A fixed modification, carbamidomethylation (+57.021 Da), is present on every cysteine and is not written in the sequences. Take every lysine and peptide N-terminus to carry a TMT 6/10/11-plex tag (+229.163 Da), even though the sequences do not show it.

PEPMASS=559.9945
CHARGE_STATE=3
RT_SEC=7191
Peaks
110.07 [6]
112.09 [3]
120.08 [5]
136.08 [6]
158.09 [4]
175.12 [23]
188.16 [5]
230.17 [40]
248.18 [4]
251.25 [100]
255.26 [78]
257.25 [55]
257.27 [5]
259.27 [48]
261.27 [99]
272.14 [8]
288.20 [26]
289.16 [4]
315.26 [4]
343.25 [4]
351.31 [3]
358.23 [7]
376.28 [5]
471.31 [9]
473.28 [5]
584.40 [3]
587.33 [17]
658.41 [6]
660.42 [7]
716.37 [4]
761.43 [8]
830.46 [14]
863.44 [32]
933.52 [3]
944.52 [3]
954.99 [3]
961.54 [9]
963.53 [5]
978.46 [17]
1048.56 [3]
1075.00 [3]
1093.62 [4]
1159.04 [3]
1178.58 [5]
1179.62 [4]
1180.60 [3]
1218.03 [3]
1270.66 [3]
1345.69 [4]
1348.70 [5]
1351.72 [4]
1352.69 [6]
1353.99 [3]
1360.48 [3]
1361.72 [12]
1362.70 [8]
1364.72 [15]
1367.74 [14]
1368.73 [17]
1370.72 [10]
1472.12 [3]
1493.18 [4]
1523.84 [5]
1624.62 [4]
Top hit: LKDFENALNR (0.99)
Modifications: only the fixed ones
Chemical formula: C69[13C]8H126N18[15N]2O21
Precursor mass error: +0.1 ppm
Intensity explained: 20%
Cleavages seen: 8 of 9
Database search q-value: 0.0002
Source protein: Sperm flagellar protein 2 (MGAL_10B022787, A0A8B6BJV7)
Location: 380-389
Protein's organism: Mytilus galloprovincialis
Observed mass: 1676.962 Da
Order not shown by the fragments: A7-L8
Peak annotations: 230.17 = whole tag, 863.44 = y7, 175.12 = y1, 978.46 = y8, 587.33 = y5, 272.14 = y2-NH3, 473.28 = y4, 120.08 = Imm-F, 315.26 = a1, 289.16 = y2, 158.09 = y1-NH3, 716.37 = y6, 343.25 = b1, 112.09 = Imm-R-NH3

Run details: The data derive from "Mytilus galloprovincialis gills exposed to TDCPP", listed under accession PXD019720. Sample: Mytilus galloprovincialis. Recorded for this sample: run type: fraction series; material: gills; mixed conditions: control, solvent control (acetone) and TDCPP 10 µg/L at 7 and 28 days; extract: high pH reversed-phase peptide fraction; fraction: fraction 6. The digestion used trypsin. Recorded on LTQ Orbitrap Elite.